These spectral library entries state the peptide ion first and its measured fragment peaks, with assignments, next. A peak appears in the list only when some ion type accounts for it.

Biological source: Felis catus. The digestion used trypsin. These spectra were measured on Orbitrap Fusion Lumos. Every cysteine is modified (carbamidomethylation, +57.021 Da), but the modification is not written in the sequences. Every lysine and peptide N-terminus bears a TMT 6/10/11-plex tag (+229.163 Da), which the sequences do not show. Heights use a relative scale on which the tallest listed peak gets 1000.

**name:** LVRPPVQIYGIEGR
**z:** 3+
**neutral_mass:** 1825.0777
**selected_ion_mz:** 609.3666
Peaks
112.087 : 107 <R-NH3 immonium>
136.075 : 221 <Y immonium>
175.119 : 296 <y1>
230.170 : 622 <intact tag>
232.140 : 771 <y2>
339.729 : 470 <b4-NH3(2+)>
510.332 : 474 <b7(2+)>
531.288 : 206 <y5>
566.874 : 194 <b8(2+)>
581.400 : 495 <b3-NH3>
614.840 : 423 <y11(2+)>
676.917 : 1000 <b10(2+)>
694.352 : 385 <y6>
733.459 : 314 <b11(2+)>
742.426 : 268 <y13(2+)>
797.979 : 968 <b12(2+)>
807.437 : 284 <y7>
935.497 : 237 <y8>
1002.632 : 198 <b7-NH3>
1131.614 : 206 <y10>
1228.672 : 316 <y11>
Match confidence: almost certain

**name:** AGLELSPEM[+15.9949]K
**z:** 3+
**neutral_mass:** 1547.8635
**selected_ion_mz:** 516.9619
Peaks
102.055 : 55 <E immonium>
230.170 : 496 <intact tag>
273.212 : 50 <a1>
301.206 : 39 <b1>
343.207 : 107 <y4-CH4SO(2+)>
358.227 : 63 <b2>
375.206 : 238 <y4(2+)>
376.275 : 1000 <y1>
443.317 : 53 <a3>
459.311 : 225 <y2-CH4SO>
471.311 : 229 <b3>
523.309 : 178 <y2>
572.358 : 101 <a4>
588.353 : 131 <y3-CH4SO>
600.353 : 608 <b4>
634.339 : 47 <y3-H2O>
652.349 : 105 <y3>
685.408 : 197 <y4-CH4SO>
713.436 : 198 <b5>
749.402 : 86 <y4>
782.458 : 50 <b6-H2O>
800.467 : 150 <b6>
Match confidence: almost certain

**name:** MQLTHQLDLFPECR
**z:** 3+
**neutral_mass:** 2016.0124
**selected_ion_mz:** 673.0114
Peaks
101.071 : 110 <Q immonium>
110.071 : 1000 <H immonium>
120.081 : 294 <F immonium>
175.118 : 167 <y1>
230.170 : 739 <intact tag>
411.729 : 152 <b5-H2O(2+)>
420.734 : 165 <b5(2+)>
484.763 : 347 <b6(2+)>
489.270 : 261 <b2>
541.302 : 172 <b7(2+)>
561.245 : 327 <y4>
598.819 : 374 <b8(2+)>
602.355 : 287 <b3>
667.337 : 296 <precursor-NH3(3+)>
703.402 : 625 <b4>
708.314 : 175 <y5>
821.399 : 448 <y6>
840.458 : 148 <b5>
936.424 : 405 <y7>
1049.508 : 513 <y8>
1177.572 : 250 <y9>
Match confidence: almost certain

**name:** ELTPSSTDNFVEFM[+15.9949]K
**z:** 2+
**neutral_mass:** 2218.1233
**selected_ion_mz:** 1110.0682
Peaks
102.056 : 41 <E immonium>
230.169 : 869 <intact tag>
331.217 : 254 <a1>
359.212 : 1000 <b1>
376.275 : 418 <y1>
444.302 : 193 <a2>
459.312 : 334 <y2-CH4SO>
472.296 : 800 <b2>
488.196 : 90 <internal PSSTD>
523.310 : 78 <y2>
545.348 : 262 <a3>
555.335 : 164 <b3-H2O>
573.344 : 916 <b3>
606.381 : 317 <y3-CH4SO>
670.384 : 93 <y3>
735.425 : 215 <y4-CH4SO>
757.425 : 76 <b5>
834.495 : 94 <y5-CH4SO>
844.460 : 167 <b6>
981.561 : 144 <y6-CH4SO>
1060.541 : 238 <b8>
1061.538 : 290 <b8 M+1>
1095.599 : 183 <y7-CH4SO>
1096.604 : 186 <y7-CH4SO M+1>
1101.559 : 75 <precursor-NH3(2+)>
1321.651 : 145 <b10>
Match confidence: almost certain